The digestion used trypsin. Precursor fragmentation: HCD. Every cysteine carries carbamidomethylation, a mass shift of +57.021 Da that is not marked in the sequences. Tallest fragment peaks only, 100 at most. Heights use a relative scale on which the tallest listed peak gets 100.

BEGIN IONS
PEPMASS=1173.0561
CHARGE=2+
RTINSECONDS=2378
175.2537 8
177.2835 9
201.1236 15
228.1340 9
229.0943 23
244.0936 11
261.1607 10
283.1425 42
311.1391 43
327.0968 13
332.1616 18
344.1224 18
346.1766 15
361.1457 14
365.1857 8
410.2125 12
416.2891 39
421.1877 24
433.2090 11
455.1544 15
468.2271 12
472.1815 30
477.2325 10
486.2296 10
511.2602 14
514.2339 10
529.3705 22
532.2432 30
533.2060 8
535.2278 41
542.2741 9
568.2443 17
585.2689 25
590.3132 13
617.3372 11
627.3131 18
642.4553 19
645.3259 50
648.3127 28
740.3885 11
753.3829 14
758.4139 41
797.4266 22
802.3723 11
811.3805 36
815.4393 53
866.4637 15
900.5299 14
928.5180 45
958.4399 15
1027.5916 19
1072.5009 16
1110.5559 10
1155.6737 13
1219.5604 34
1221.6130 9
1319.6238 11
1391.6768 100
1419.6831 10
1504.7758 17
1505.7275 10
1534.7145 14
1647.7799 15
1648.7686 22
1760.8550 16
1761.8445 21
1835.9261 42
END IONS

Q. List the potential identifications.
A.
* NNDQLLNNTVFNFYLNCNK - very strong

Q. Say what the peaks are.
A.
m/z 229.0943: b(2)
m/z 261.1607: y(2)
m/z 327.0968: b(3)-NH3
m/z 344.1224: b(3)
m/z 421.1877: y(3)
m/z 455.1544: b(4)-NH3
m/z 472.1815: b(4)
m/z 535.2278: y(4)
m/z 568.2443: b(5)-NH3
m/z 585.2689: b(5)
m/z 648.3127: y(5)
m/z 811.3805: y(6)
m/z 958.4399: y(7)
m/z 1072.5009: y(8)
m/z 1219.5604: y(9)
m/z 1419.6831: y(11)
m/z 1534.7145: b(13)
m/z 1647.7799: y(13)
m/z 1760.8550: y(14)
m/z 1761.8445: y(14) isotope
Another precursor seems to contribute: YFVTPSFLPGQNELYINTDK (2+, m/z 1173.59): b(2) 311.1391, b(3) 410.2125, y(4) 477.2325, b(4) 511.2602, y(5) 590.3132, y(6) 753.3829, y(7) 866.4637, y(13) 1504.7758, y(16) 1835.9261